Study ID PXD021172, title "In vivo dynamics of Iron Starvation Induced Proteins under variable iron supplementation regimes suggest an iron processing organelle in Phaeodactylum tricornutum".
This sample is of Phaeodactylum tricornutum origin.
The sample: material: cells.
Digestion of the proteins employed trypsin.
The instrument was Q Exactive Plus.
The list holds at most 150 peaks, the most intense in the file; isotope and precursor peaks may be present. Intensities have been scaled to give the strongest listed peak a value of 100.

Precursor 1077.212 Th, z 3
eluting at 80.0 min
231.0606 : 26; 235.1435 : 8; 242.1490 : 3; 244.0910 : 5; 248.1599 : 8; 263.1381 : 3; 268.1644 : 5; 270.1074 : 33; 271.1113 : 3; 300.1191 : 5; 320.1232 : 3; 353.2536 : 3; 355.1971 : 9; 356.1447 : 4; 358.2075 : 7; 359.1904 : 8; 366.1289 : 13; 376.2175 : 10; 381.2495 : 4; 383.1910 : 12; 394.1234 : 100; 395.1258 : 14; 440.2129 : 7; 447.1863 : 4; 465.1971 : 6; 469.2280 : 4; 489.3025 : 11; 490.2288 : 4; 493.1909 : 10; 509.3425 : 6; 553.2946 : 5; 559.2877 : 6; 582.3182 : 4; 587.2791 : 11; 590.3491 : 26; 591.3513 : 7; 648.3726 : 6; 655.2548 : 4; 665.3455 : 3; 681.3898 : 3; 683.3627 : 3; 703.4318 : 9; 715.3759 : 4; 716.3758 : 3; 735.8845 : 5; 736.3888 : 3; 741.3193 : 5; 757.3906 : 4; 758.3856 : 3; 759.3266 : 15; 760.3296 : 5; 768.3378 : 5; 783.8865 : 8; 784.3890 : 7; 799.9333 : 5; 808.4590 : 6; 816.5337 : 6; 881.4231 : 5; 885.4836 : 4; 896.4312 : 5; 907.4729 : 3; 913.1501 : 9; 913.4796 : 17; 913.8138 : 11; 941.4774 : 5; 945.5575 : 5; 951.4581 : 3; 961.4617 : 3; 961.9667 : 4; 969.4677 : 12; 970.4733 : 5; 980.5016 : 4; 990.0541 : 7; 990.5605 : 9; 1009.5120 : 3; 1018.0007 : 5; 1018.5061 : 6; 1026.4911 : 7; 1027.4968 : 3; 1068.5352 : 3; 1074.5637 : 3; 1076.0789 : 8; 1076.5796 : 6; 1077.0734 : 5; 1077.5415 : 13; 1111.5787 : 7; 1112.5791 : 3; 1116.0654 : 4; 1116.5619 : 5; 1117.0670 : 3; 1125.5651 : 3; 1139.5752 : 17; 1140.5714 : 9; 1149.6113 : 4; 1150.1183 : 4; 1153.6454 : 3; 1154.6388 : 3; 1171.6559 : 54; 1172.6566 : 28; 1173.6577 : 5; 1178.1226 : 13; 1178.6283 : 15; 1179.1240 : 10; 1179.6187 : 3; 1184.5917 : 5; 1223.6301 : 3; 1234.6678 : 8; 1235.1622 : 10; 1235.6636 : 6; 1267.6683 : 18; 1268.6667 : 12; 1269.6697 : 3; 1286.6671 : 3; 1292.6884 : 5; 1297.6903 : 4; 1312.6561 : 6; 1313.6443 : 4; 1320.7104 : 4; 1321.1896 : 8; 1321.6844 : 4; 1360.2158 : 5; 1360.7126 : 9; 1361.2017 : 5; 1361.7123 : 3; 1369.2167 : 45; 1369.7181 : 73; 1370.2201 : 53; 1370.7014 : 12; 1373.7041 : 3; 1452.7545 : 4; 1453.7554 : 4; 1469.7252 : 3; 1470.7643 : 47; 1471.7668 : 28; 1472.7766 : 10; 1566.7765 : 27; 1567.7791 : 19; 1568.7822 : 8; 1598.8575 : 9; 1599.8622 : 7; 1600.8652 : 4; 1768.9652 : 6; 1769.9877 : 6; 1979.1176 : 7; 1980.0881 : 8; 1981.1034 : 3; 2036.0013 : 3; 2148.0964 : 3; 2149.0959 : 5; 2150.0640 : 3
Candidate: DDYVPGDLGFD(cam)PLGLKPSDPEELITLQTK - 70%
Neutral mass: 3228.614 Da
Fragment assignments:
b2 231.0606
internal YV-CO 235.1435
internal LQ 242.1490
y2 248.1599
internal YV 263.1381
internal PLG 268.1644
internal D(cam)P 270.1074
internal D(cam)P 13C 271.1113
internal PSD 300.1191
internal FD(cam) 320.1232
internal PEE 356.1447
y3-H2O 358.2075
y3-NH3 359.1904
a3 366.1289
y3 376.2175
internal PLGL 381.2495
internal D(cam)PL 383.1910
b3 394.1234
b3 13C 395.1258
internal D(cam)PLG 440.2129
a4 465.1971
internal PEEL 469.2280
y4 489.3025
internal LGFD(cam) 490.2288
b4 493.1909
internal PLGLK 509.3425
internal PGDLGF 587.2791
y5 590.3491
y5 13C 591.3513
internal PSDPEE 655.2548
internal PEELIT 683.3627
y6 703.4318
y13^2 735.8845
y13^2 13C 736.3888
y14^2 799.9333
y8 945.5575
y18^2 990.0541
y18^2 13C 990.5605
y20^2 1149.6113
y20^2 13C 1150.1183
y10-H2O 1153.6454
y10-H2O 13C 1154.6388
y10 1171.6559
y10 13C 1172.6566
y10 13C2 1173.6577
y21^2 1178.1226
y21^2 13C 1178.6283
y21^2 13C2 1179.1240
y21^2 13C3 1179.6187
y22^2 1234.6678
y22^2 13C 1235.1622
y22^2 13C2 1235.6636
y25-H2O^2 1360.2158
y25-NH3^2 1360.7126
y25^2 1369.2167
y25^2 13C 1369.7181
y25^2 13C2 1370.2201
y12 1373.7041
y13-H2O 1452.7545
y13-H2O 13C 1453.7554
y13 1470.7643
y13 13C 1471.7668
y13 13C2 1472.7766
y14 1598.8575
y14 13C 1599.8622
y14 13C2 1600.8652
y16 1768.9652
y18 1979.1176